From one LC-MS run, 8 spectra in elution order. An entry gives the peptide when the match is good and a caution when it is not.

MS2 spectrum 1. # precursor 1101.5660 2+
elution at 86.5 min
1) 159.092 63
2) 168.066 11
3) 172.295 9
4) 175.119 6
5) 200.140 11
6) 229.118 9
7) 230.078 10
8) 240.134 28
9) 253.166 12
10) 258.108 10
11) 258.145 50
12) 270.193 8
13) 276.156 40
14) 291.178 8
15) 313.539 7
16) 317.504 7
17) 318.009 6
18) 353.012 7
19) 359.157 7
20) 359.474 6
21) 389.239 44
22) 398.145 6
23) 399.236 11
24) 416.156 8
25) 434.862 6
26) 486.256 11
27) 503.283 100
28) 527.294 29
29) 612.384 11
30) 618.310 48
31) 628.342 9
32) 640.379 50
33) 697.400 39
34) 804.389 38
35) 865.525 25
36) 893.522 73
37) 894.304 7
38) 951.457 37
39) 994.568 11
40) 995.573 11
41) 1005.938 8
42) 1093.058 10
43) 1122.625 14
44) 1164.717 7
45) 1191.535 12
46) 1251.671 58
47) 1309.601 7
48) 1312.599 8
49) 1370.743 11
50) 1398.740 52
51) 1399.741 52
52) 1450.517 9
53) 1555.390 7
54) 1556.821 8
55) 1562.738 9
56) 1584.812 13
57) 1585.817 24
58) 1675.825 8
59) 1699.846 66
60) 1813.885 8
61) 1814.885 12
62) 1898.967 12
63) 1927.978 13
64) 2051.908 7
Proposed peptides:
* VR(+14.02)EQLGPVTQEFWDNLEK: 0.85
Precursor error: +2.6 ppm | Residues whose order the peaks leave open: V1-R2, P7-V8, E17-K18
Matched peaks:
1) 159.092 63 immonium W
2) 168.066 11 unknown
3) 172.295 9 unknown
4) 175.119 6 unknown
5) 200.140 11 unknown
6) 229.118 9 unknown
7) 230.078 10 int DN
8) 240.134 28 unknown
9) 253.166 12 b2-NH3
10) 258.108 10 int EQ
11) 258.145 50 y2-H2O
12) 270.193 8 b2
13) 276.156 40 y2
14) 291.178 8 unknown
15) 313.539 7 unknown
16) 317.504 7 unknown
17) 318.009 6 unknown
18) 353.012 7 unknown
19) 359.157 7 int TQE
20) 359.474 6 unknown
21) 389.239 44 y3
22) 398.145 6 unknown
23) 399.236 11 b3
24) 416.156 8 int WDN
25) 434.862 6 unknown
26) 486.256 11 y4-NH3
27) 503.283 100 y4
28) 527.294 29 b4
29) 612.384 11 a5
30) 618.310 48 y5
31) 628.342 9 unknown
32) 640.379 50 b5
33) 697.400 39 b6
34) 804.389 38 y6
35) 865.525 25 a8
36) 893.522 73 b8
37) 894.304 7 unknown
38) 951.457 37 y7
39) 994.568 11 b9
40) 995.573 11 b9 isotope
41) 1005.938 8 unknown
42) 1093.058 10 prec-NH3^2+
43) 1122.625 14 b10
44) 1164.717 7 unknown
45) 1191.535 12 y9-NH3
46) 1251.671 58 b11
47) 1309.601 7 y10
48) 1312.599 8 unknown
49) 1370.743 11 a12
50) 1398.740 52 b12
51) 1399.741 52 b12 isotope
52) 1450.517 9 unknown
53) 1555.390 7 unknown
54) 1556.821 8 a13
55) 1562.738 9 y13
56) 1584.812 13 b13
57) 1585.817 24 unknown
58) 1675.825 8 y14
59) 1699.846 66 b14
60) 1813.885 8 b15
61) 1814.885 12 b15 isotope
62) 1898.967 12 unknown
63) 1927.978 13 unknown
64) 2051.908 7 unknown

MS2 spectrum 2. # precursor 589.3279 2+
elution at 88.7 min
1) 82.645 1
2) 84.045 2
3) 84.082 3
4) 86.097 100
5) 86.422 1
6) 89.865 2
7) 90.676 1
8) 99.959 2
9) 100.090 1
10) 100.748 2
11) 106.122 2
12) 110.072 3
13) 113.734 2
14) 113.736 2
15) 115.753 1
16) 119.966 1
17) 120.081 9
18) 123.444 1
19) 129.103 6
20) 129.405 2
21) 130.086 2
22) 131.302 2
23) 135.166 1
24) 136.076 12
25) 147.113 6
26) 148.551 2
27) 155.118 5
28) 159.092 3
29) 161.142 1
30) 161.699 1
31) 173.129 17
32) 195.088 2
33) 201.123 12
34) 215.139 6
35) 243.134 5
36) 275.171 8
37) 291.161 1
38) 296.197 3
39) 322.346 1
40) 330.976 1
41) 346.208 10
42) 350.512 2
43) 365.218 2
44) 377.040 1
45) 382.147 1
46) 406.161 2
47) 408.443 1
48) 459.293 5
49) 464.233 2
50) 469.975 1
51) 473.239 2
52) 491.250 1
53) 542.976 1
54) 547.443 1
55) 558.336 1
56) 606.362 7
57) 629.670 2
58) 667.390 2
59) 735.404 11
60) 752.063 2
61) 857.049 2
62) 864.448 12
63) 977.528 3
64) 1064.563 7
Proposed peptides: no reliable match

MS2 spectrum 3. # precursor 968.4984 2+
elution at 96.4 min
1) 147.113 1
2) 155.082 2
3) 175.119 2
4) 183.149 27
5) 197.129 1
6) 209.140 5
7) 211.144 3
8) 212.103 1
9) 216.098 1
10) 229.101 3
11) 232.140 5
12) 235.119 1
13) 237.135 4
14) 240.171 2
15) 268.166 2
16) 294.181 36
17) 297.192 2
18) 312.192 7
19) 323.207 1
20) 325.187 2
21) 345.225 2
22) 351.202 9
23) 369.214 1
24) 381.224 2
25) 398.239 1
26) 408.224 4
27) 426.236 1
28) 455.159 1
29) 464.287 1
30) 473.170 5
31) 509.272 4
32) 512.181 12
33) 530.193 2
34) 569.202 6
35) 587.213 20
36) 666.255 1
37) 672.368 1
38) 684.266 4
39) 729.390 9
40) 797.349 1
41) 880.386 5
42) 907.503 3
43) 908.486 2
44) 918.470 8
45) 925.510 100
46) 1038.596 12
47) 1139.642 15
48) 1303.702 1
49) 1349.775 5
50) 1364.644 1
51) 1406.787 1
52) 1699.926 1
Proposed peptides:
* C(+39.99)IDTGGPITIPVGPETLGR: 0.70
Matched peaks:
1) 147.113 1 unknown
2) 155.082 2 int GP
3) 175.119 2 y1
4) 183.149 27 int PI-CO
5) 197.129 1 int PV
6) 209.140 5 unknown
7) 211.144 3 int PI
8) 212.103 1 int GGP
9) 216.098 1 int TGG
10) 229.101 3 a2
11) 232.140 5 y2
12) 235.119 1 unknown
13) 237.135 4 unknown
14) 240.171 2 unknown
15) 268.166 2 int GPI
16) 294.181 36 int PIT-H2O
17) 297.192 2 unknown
18) 312.192 7 int PIT
19) 323.207 1 unknown
20) 325.187 2 int GGPI
21) 345.225 2 y3
22) 351.202 9 int PVGP
23) 369.214 1 int GPIT
24) 381.224 2 unknown
25) 398.239 1 unknown
26) 408.224 4 unknown
27) 426.236 1 unknown
28) 455.159 1 b4-H2O
29) 464.287 1 unknown
30) 473.170 5 b4
31) 509.272 4 unknown
32) 512.181 12 b5-H2O
33) 530.193 2 b5
34) 569.202 6 b6-H2O
35) 587.213 20 b6
36) 666.255 1 b7-H2O
37) 672.368 1 y6
38) 684.266 4 b7
39) 729.390 9 y7
40) 797.349 1 b8
41) 880.386 5 b9-H2O
42) 907.503 3 y9-H2O
43) 908.486 2 y9-NH3
44) 918.470 8 unknown
45) 925.510 100 y9
46) 1038.596 12 y10
47) 1139.642 15 y11
48) 1303.702 1 unknown
49) 1349.775 5 y13
50) 1364.644 1 unknown
51) 1406.787 1 unknown
52) 1699.926 1 unknown

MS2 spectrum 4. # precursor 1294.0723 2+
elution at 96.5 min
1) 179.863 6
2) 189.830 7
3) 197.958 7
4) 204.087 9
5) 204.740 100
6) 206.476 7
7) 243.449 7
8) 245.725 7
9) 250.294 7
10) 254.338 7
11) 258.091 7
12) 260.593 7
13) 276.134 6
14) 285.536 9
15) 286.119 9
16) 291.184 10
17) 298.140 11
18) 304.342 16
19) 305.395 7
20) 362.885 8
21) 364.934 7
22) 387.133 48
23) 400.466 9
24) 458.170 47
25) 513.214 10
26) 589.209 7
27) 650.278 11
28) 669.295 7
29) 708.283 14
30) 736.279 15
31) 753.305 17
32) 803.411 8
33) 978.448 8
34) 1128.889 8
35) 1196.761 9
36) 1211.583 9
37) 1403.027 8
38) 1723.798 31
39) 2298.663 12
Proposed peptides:
* C(+57.02)PEAMFQPAFLGMESAGIHETTY: 0.90
Precursor error: +2.8 ppm | Peptide ends: one end was not made by the enzyme | Residues whose order the peaks leave open: C1-P2, P8-E14, S15-I18, E20-Y23
Matched peaks:
1) 179.863 6 unknown
2) 189.830 7 unknown
3) 197.958 7 unknown
4) 204.087 9 unknown
5) 204.740 100 unknown
6) 206.476 7 unknown
7) 243.449 7 unknown
8) 245.725 7 unknown
9) 250.294 7 unknown
10) 254.338 7 unknown
11) 258.091 7 b2
12) 260.593 7 unknown
13) 276.134 6 unknown
14) 285.536 9 unknown
15) 286.119 9 unknown
16) 291.184 10 unknown
17) 298.140 11 int PEA
18) 304.342 16 unknown
19) 305.395 7 unknown
20) 362.885 8 unknown
21) 364.934 7 unknown
22) 387.133 48 b3
23) 400.466 9 unknown
24) 458.170 47 b4
25) 513.214 10 y4
26) 589.209 7 b5
27) 650.278 11 y5
28) 669.295 7 unknown
29) 708.283 14 a6
30) 736.279 15 b6
31) 753.305 17 unknown
32) 803.411 8 unknown
33) 978.448 8 y9
34) 1128.889 8 unknown
35) 1196.761 9 unknown
36) 1211.583 9 unknown
37) 1403.027 8 unknown
38) 1723.798 31 y16
39) 2298.663 12 unknown

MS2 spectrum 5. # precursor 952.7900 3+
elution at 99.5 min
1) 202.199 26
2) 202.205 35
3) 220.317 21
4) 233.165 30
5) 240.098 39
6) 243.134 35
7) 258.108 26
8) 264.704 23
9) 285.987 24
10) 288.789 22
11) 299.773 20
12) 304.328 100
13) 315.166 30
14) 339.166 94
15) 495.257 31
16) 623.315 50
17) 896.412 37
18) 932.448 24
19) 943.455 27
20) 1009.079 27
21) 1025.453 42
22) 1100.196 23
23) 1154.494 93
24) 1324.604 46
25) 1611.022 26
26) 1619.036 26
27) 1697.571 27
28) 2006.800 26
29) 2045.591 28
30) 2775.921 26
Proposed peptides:
* EQVQSLGAEFLEVTGIEESGEGAGGYAK isolated at M+1: 0.85
Residues whose order the peaks leave open: E1-Q2, V3-T14, G15-I16, S19-E21, G22-A23, G24-K28
Matched peaks:
1) 202.199 26 unknown
2) 202.205 35 unknown
3) 220.317 21 unknown
4) 233.165 30 unknown
5) 240.098 39 b2-H2O
6) 243.134 35 int LE
7) 258.108 26 b2
8) 264.704 23 unknown
9) 285.987 24 unknown
10) 288.789 22 unknown
11) 299.773 20 unknown
12) 304.328 100 unknown
13) 315.166 30 int VQS
14) 339.166 94 b3-H2O
15) 495.257 31 y5
16) 623.315 50 y7
17) 896.412 37 y10
18) 932.448 24 unknown
19) 943.455 27 unknown
20) 1009.079 27 unknown
21) 1025.453 42 y11
22) 1100.196 23 unknown
23) 1154.494 93 y12
24) 1324.604 46 y14
25) 1611.022 26 unknown
26) 1619.036 26 unknown
27) 1697.571 27 unknown
28) 2006.800 26 unknown
29) 2045.591 28 unknown
30) 2775.921 26 unknown

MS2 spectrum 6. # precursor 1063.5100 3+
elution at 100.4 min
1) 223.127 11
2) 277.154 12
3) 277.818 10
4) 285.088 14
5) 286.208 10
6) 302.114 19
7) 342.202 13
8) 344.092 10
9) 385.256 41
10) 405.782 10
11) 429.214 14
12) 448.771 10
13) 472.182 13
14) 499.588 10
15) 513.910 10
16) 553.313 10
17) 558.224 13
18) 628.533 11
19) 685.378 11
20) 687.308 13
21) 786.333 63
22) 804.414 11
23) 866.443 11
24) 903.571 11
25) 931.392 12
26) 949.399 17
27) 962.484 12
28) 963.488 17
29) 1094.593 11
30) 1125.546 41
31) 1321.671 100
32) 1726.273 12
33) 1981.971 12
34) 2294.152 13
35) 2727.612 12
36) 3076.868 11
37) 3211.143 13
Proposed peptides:
* GLWDNTLTVFC(+57.02)SDNGGKPVYGGYNWPLR isolated at M+2: 0.55
Matched peaks:
1) 223.127 11 unknown
2) 277.154 12 unknown
3) 277.818 10 unknown
4) 285.088 14 unknown
5) 286.208 10 unknown
6) 302.114 19 unknown
7) 342.202 13 unknown
8) 344.092 10 unknown
9) 385.256 41 y3
10) 405.782 10 unknown
11) 429.214 14 unknown
12) 448.771 10 unknown
13) 472.182 13 unknown
14) 499.588 10 unknown
15) 513.910 10 unknown
16) 553.313 10 unknown
17) 558.224 13 unknown
18) 628.533 11 unknown
19) 685.378 11 y5
20) 687.308 13 b6
21) 786.333 63 unknown
22) 804.414 11 unknown
23) 866.443 11 unknown
24) 903.571 11 unknown
25) 931.392 12 unknown
26) 949.399 17 unknown
27) 962.484 12 y8
28) 963.488 17 y8 isotope
29) 1094.593 11 unknown
30) 1125.546 41 y9
31) 1321.671 100 y11
32) 1726.273 12 unknown
33) 1981.971 12 unknown
34) 2294.152 13 unknown
35) 2727.612 12 unknown
36) 3076.868 11 unknown
37) 3211.143 13 unknown

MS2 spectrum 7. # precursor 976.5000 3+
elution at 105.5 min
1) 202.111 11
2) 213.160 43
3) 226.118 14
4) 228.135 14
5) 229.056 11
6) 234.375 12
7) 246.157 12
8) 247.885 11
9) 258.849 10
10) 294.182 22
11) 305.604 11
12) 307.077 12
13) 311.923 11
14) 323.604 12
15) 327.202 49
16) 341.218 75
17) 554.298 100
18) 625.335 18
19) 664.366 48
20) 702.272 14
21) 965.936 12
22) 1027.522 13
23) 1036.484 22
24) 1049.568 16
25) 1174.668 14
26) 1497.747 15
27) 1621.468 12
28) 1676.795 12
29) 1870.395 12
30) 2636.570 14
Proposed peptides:
* VINLNEGSPYETLHSYISNAVAPYFK isolated at M+1: 0.40
* VINLNEGSPYETLHSYISN(+0.98)AVAPYFK: 0.15
Matched peaks for the leading candidate:
1) 202.111 11 unknown
2) 213.160 43 b2
3) 226.118 14 unknown
4) 228.135 14 unknown
5) 229.056 11 unknown
6) 234.375 12 unknown
7) 246.157 12 unknown
8) 247.885 11 unknown
9) 258.849 10 unknown
10) 294.182 22 y2
11) 305.604 11 unknown
12) 307.077 12 unknown
13) 311.923 11 unknown
14) 323.604 12 unknown
15) 327.202 49 b3
16) 341.218 75 int INL
17) 554.298 100 y4
18) 625.335 18 y5
19) 664.366 48 unknown
20) 702.272 14 unknown
21) 965.936 12 unknown
22) 1027.522 13 unknown
23) 1036.484 22 unknown
24) 1049.568 16 unknown
25) 1174.668 14 unknown
26) 1497.747 15 unknown
27) 1621.468 12 unknown
28) 1676.795 12 unknown
29) 1870.395 12 unknown
30) 2636.570 14 unknown

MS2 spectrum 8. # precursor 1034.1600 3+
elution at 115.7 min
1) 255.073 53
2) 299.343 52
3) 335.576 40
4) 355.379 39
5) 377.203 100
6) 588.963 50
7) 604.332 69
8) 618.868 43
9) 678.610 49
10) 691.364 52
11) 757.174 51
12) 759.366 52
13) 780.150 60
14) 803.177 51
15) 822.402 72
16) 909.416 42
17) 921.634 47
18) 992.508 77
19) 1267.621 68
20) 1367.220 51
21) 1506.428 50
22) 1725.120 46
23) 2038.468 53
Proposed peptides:
* WSGSEIVDEMGNIVSGGLSSTGIMSAGVTEK isolated at M+2: 0.40
* WSGSEIVDEMGN(+0.98)IVSGGLSSTGIMSAGVTEK isolated at M+1: 0.20
Matched peaks for the leading candidate:
1) 255.073 53 unknown
2) 299.343 52 unknown
3) 335.576 40 unknown
4) 355.379 39 unknown
5) 377.203 100 y3
6) 588.963 50 unknown
7) 604.332 69 y6
8) 618.868 43 unknown
9) 678.610 49 unknown
10) 691.364 52 y7
11) 757.174 51 unknown
12) 759.366 52 b7
13) 780.150 60 unknown
14) 803.177 51 unknown
15) 822.402 72 y8
16) 909.416 42 unknown
17) 921.634 47 unknown
18) 992.508 77 y10
19) 1267.621 68 y13
20) 1367.220 51 unknown
21) 1506.428 50 unknown
22) 1725.120 46 unknown
23) 2038.468 53 unknown

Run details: Peptides were produced with trypsin as the protease. The mass spectrometer used for acquisition was Q Exactive.